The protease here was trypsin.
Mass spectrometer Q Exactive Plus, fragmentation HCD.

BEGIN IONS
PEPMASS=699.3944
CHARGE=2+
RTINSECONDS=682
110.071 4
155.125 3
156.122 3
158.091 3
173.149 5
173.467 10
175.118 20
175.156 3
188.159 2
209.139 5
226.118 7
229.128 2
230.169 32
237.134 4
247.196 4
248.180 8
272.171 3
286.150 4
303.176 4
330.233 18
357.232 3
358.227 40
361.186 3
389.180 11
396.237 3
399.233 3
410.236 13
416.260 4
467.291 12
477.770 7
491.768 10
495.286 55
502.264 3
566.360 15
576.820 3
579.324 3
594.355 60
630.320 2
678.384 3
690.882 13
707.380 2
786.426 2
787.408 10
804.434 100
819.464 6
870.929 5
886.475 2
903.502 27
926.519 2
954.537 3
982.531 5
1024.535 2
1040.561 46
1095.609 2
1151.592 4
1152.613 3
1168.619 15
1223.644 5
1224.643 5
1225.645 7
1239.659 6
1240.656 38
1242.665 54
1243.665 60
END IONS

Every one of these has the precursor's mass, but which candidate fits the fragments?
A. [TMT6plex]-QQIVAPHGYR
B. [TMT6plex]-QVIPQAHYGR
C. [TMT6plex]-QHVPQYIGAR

Option: C; peptide: [TMT6plex]-QHVPQYIGAR.

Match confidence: secure, 99%
Fragment annotation: 804.434 is y7, 594.355 is b3, 495.286 is b2, 1040.561 is y9, 358.227 is b1, 230.169 is cleaved tag, 903.502 is y8, 175.118 is y1, 330.233 is a1, 566.360 is a3, 690.882 is prec-NH3++, 410.236 is b5++, 467.291 is a2, 389.180 is int(PQY), 787.408 is y7-NH3, 491.768 is b6++, 226.118 is int(PQ), 819.464 is b5, 982.531 is b6, 209.139 is int(HV-CO), 110.071 is imm H, 303.176 is y3, 286.150 is y3-NH3, 237.134 is int(HV), 416.260 is y4, 399.233 is y4-NH3, 502.264 is int(PQYI), 158.091 is y1-NH3, 579.324 is y5, 576.820 is b8++, 954.537 is a6, 229.128 is y2-NH3, 886.475 is y8-NH3, 630.320 is int(PQYIGA), 1095.609 is b7, 707.380 is y6